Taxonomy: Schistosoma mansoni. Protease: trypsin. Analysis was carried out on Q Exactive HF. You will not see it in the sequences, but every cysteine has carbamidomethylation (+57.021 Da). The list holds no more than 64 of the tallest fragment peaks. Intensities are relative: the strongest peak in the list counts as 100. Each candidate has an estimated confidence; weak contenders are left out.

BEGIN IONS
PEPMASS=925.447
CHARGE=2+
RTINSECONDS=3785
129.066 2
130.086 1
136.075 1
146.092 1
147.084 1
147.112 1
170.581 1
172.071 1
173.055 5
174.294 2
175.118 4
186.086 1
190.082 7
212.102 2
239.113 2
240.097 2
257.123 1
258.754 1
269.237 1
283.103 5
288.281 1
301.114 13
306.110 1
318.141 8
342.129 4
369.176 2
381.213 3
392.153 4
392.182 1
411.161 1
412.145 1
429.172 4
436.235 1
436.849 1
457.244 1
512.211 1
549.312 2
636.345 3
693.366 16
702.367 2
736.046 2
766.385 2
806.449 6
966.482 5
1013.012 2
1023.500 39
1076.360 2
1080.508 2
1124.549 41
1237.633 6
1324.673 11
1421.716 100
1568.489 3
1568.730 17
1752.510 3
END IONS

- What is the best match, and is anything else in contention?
  DGQQPSLTGCIGSFNIR
Confidence: 0.99

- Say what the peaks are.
  173.055 b2, 175.118 y1, 186.086 int GQ, 257.123 int QQ, 283.103 b3-H2O, 301.114 b3, 411.161 b4-H2O, 412.145 b4-NH3, 429.172 b4, 549.312 y4, 636.345 y5, 693.366 y6, 766.385 y14-H2O++, 806.449 y7, 966.482 y8, 1023.500 y9, 1124.549 y10, 1237.633 y11, 1324.673 y12, 1421.716 y13

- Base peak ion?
  Assignment for m/z 1421.716: y13, i.e. the last 13 residues (PSLTGCIGSFNIR), charge 1+.